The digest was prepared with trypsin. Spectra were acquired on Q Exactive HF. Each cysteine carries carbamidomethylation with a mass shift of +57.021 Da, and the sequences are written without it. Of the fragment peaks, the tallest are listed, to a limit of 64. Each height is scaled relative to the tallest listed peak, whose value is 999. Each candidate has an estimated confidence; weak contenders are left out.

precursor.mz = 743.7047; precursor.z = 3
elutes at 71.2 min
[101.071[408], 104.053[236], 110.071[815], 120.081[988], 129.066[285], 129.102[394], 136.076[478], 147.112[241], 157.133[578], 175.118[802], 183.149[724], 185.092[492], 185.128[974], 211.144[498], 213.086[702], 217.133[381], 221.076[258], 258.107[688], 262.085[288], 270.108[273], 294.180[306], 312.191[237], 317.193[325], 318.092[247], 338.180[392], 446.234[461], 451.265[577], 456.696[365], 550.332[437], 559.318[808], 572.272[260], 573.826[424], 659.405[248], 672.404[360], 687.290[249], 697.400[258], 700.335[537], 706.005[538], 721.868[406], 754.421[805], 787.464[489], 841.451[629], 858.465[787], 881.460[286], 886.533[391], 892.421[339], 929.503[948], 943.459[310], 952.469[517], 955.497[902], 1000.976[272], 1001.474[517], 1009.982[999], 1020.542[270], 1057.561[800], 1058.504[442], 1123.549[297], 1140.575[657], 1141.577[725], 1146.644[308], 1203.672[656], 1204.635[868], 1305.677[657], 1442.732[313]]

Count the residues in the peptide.
It has 21 residues.

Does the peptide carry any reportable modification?
No reportable modification.

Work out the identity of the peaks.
{"175.118": "y1", "317.193": "y3", "446.234": "y4", "559.318": "y5", "672.404": "y6", "858.465": "y8", "929.503": "y9", "1057.561": "y10", "1204.635": "y11", "1305.677": "y12", "1442.732": "y13", "721.868": "y13²⁺", "952.469": "y18²⁺", "1009.982": "y19²⁺", "1058.504": "y20²⁺", "706.005": "y20³⁺", "211.144": "b2", "943.459": "y18-H2O²⁺", "1000.976": "y19-H2O²⁺", "1001.474": "y19-NH3²⁺", "183.149": "a2", "157.133": "internal-AL-CO", "185.092": "internal-PD-CO", "185.128": "internal-AL", "213.086": "internal-PD", "258.107": "internal-ADA", "270.108": "internal-PDG", "101.071": "Imm-Q", "104.053": "Imm-M", "110.071": "Imm-H", "120.081": "Imm-F"}

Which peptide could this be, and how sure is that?
LPDGSSVMHTFQADALLEAAR, 0.99